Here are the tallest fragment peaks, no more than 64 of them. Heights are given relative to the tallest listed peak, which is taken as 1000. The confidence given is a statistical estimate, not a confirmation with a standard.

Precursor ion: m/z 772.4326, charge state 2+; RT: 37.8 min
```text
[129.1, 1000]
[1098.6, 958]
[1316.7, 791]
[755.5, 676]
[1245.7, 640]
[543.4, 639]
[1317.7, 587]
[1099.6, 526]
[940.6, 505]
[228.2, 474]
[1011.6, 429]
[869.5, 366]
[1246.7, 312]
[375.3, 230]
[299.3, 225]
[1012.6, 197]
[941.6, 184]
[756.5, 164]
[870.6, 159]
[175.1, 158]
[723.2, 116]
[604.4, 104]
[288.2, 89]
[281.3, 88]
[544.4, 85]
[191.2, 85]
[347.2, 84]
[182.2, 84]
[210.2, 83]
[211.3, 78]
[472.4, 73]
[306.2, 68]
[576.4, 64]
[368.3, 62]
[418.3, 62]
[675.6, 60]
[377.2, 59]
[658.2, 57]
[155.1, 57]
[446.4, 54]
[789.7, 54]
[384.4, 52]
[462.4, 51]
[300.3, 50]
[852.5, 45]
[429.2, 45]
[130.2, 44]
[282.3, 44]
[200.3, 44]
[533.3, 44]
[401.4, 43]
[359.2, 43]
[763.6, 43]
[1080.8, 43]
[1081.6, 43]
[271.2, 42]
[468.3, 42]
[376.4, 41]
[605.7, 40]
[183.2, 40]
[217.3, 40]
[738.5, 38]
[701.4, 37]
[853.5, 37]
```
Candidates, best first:
1. VKAFSAANPDAALIR: 99%
Mods: none | Elemental formula: C69H114N20O20 | Theoretical neutral mass: 1542.8518 Da | Matched intensity: 78% | Cleavages seen: 13 of 14 | Precursor neutral mass: 1542.851 Da | Stretches of unproven order: P9-D10
Identified fragments:
- y(11), 1098.6
- y(13), 1316.7
- y(7), 755.5
- y(12), 1245.7
- y(5), 543.4
- y(13) isotope, 1317.7
- y(11) isotope, 1099.6
- y(9), 940.6
- b(2), 228.2
- y(10), 1011.6
- y(8), 869.5
- y(12) isotope, 1246.7
- b(3), 299.3
- y(10) isotope, 1012.6
- y(9) isotope, 941.6
- y(7) isotope, 756.5
- y(8) isotope, 870.6
- y(1), 175.1
- y(14)^2, 723.2
- b(6), 604.4
- y(2), 288.2
- b(3)-18, 281.3
- y(5) isotope, 544.4
- b(2)-18, 210.2
- y(4), 472.4
- a(6), 576.4
- a(4), 418.3
- b(7), 675.6
- b(4), 446.4
- y(3)-17, 384.4
- y(8)-17, 852.5
- b(4)-17, 429.2
- a(2), 200.3
- b(5), 533.3
- y(3), 401.4
- p-18^2, 763.6
- y(7)-17, 738.5

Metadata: Material from Synechococcus sp. was analysed. Experimental condition: strain: WH7803; genotype: wild type; medium: ASW medium. The sample was digested using trypsin. The peptide ions were fragmented by HCD; the mass spectrometer was Orbitrap Fusion. Fragment m/z values are accurate only to about 0.5.